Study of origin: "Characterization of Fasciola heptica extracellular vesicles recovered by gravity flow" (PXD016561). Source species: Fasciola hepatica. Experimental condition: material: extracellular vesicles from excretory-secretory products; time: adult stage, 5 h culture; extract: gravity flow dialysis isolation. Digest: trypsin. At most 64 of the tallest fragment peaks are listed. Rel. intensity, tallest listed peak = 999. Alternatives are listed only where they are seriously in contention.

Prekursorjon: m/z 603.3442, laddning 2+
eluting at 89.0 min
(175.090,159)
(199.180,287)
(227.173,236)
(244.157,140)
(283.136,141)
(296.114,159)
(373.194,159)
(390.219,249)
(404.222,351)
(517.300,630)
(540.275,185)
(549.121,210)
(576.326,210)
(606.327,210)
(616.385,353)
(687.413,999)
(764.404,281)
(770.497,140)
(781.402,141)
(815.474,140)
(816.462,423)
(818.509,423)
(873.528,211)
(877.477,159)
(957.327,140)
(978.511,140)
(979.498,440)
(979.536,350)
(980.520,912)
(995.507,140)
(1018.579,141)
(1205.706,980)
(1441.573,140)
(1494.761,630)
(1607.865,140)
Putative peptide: IIYEAVLAASR
Confidence in the match: 90%
Modified residues: none | Error: -6.4 ppm | Backbone bonds with an ion: 6 of 10 | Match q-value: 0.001 | From protein: Xaa-Pro dipeptidase (D915_003212, A0A4E0RIJ6) | Species: Fasciola hepatica | Observed mass: 1204.674 Da | Stretches of unproven order: A8-R11
Assignments: 687.413 (y7) | 517.300 (y5) | 816.462 (y8) | 616.385 (y6) | 404.222 (y4) | 979.536 (y9) | 199.180 (a2) | 227.173 (b2)